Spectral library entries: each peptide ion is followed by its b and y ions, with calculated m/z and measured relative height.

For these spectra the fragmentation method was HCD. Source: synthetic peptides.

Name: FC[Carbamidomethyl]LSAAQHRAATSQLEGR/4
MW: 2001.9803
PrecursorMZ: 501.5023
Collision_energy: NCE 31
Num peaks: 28
175.1190 33 y1
232.1404 63 y2
237.6372 4 y4++
308.1064 57 b2
361.1830 83 y3
405.2014 3 b11+++
421.1904 3 b3
467.8946 3 b13+++
474.2671 100 y4
475.5833 3 y13+++
499.2623 11 y14+++
528.2730 17 y15+++
544.7940 8 y10++
565.9677 16 y16+++
602.3256 22 y5
607.2984 14 b11++
613.3234 34 y11++
619.3112 14 y17+++
657.8222 8 b12++
677.3527 17 y12++
689.3577 15 y6
701.3383 16 b13++
712.8713 31 y13++
748.3898 39 y14++
765.3676 29 b14++
790.4053 11 y7
791.9059 85 y15++
848.4479 4 y16++

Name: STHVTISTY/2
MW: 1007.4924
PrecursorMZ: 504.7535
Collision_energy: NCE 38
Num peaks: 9
182.0812 100 y1
189.0870 12 b2
283.1288 31 y2
320.1767 9 b6++
326.1459 87 b3
425.2143 52 b4
526.2620 44 b5
639.3461 7 b6
726.3781 4 b7

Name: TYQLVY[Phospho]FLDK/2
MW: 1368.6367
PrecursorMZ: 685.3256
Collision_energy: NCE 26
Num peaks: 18
147.1128 6 y1
262.1397 11 y2
265.1183 33 b2
375.2238 4 y3
393.1768 41 b3
432.6988 16 y6++
489.2408 1 y7++
506.2609 17 b4
522.2922 13 y4
553.2701 20 y8++
605.3293 5 b5
634.8018 8 y9++
765.3219 58 y5
864.3903 77 y6
977.4744 100 y7
995.4274 1 b7
1105.5330 28 y8
1108.5115 1 b8

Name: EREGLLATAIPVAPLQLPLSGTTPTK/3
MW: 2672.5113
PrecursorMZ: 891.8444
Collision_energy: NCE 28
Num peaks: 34
345.2133 14 y3
435.7376 9 b8++
446.2609 4 y4
451.2531 9 y9++
471.2562 11 b9++
507.7951 3 y10++
527.7982 3 b10++
576.3246 7 b11++
604.3301 7 y6
661.3774 2 b13++
676.8928 31 y13++
691.3621 9 y7
698.3832 3 b6
709.9037 3 b14++
712.4114 14 y14++
769.4203 6 b7
804.4462 2 y8
810.4720 21 y16++
830.4750 2 b16++
870.4680 6 b8
887.0171 6 b17++
901.4989 100 y9
941.5051 48 b9
1014.5830 26 y10
1054.5891 89 b10
1142.6416 16 y11
1250.7103 17 b12
1255.7256 6 y12
1321.7474 50 b13
1352.7784 67 y13
1423.8156 10 y14
1522.8839 3 y15
1531.8843 2 b15
1619.9366 22 y16

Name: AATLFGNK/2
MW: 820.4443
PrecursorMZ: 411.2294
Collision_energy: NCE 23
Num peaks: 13
143.0815 47 b2
147.1128 37 y1
244.1292 26 b3
261.1557 3 y2
289.6685 5 y5++
318.1772 23 y3
340.1923 36 y6++
357.2133 7 b4
375.7109 6 y7++
465.2456 100 y4
578.3297 45 y5
679.3774 100 y6
750.4145 12 y7

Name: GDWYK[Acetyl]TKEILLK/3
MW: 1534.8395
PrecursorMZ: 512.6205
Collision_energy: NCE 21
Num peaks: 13
147.1128 2 y1
173.0557 15 b2
260.1969 1 y2
359.1350 4 b3
372.2549 1 y6++
373.2809 1 y3
422.7787 4 y7++
461.2269 2 b7++
486.3650 1 y4
507.8315 22 y8++
589.3632 62 y9++
615.4076 5 y5
682.4028 100 y10++